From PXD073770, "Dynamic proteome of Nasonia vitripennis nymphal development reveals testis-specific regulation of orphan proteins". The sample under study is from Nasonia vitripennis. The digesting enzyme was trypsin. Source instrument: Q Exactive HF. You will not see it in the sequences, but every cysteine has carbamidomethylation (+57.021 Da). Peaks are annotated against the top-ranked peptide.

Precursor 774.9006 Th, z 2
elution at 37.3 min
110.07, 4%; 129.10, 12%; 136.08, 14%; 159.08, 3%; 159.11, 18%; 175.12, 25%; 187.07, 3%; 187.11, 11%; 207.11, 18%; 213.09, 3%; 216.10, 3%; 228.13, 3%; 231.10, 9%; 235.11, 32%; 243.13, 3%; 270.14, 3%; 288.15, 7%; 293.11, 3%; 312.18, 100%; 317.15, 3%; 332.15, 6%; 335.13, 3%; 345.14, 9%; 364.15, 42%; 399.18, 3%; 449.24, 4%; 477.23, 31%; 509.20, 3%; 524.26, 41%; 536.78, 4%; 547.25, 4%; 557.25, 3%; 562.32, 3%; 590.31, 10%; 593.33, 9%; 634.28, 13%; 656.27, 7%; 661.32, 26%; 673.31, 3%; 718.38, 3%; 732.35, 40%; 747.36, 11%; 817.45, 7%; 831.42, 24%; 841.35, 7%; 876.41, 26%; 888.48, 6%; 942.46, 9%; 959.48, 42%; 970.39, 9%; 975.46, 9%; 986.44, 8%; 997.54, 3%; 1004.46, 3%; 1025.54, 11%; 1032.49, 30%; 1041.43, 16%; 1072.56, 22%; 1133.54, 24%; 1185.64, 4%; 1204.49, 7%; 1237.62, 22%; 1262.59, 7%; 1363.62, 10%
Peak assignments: 175.12 y1, 312.18 y2, 524.26 y4, 661.32 y5, 732.35 y6, 831.42 y7, 959.48 y8, 1072.56 y9, 536.78 y9++, 1185.64 y10, 593.33 y10++, 235.11 b2, 364.15 b3, 477.23 b4, 590.31 b5, 718.38 b6, 817.45 b7, 888.48 b8, 1025.54 b9, 1237.62 b11, 942.46 y8-NH3, 207.11 a2, 449.24 a4, 997.54 a9, 213.09 int. PD, 228.13 int. QV, 243.13 int. EL, 293.11 int. YE, 110.07 Imm-H, 136.08 Imm-Y
Match: AYELIQVAHPDHR (prob. 0.99)
Molecular formula: C69H105N21O20; Bond coverage: 10 of 12; Organism: Nasonia vitripennis; Measured neutral mass: 1547.787 Da; Order not shown by the fragments: A1-Y2, P10-D11
Another precursor seems to contribute: SVTETGVELSNEER [z=2] - 187.11 b2, 288.15 b3, 547.25 y4, 634.28 y5, 747.36 y6, 876.41 y7, 1032.49 y9, 1133.54 y10, 1262.59 y11